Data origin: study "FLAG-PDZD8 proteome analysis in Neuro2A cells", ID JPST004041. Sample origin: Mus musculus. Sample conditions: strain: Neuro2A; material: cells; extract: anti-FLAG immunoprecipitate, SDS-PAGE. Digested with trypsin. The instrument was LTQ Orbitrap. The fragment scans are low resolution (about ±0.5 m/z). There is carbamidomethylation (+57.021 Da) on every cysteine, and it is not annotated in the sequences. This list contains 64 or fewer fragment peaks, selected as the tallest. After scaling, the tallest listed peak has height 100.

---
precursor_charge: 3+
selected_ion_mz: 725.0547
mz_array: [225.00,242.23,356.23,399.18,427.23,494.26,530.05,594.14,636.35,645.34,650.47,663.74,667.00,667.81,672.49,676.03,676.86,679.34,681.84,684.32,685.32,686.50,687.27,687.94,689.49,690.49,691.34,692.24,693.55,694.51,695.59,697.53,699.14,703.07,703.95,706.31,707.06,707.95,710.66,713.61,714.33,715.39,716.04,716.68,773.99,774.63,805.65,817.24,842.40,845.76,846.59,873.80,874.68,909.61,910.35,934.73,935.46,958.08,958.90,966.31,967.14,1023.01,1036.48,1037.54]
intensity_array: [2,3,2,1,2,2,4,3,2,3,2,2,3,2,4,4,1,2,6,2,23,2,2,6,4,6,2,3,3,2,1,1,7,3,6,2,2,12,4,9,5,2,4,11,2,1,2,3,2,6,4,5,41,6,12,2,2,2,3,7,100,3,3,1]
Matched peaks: y7 at 689.49; y10^2 at 530.05; y11^2 at 594.14; y15^2 at 817.24; y18^2 at 909.61; b2 at 242.23; b3 at 356.23; b4 at 427.23; b10^2 at 494.26; b12^2 at 636.35
Sequence: IQNAGGSVM[+15.9949]IQRVNGSLAVSR (prob. 0.99)
PTMs: oxidation on M9 | Elemental formula: C89H157N31O30S | Theoretical neutral mass: 2172.1433 Da | Explained intensity: 8% | Cleavages seen: 8 of 20 | Residues the ladder does not order: I1-Q2, S7-I10, V13-N14, G15-R21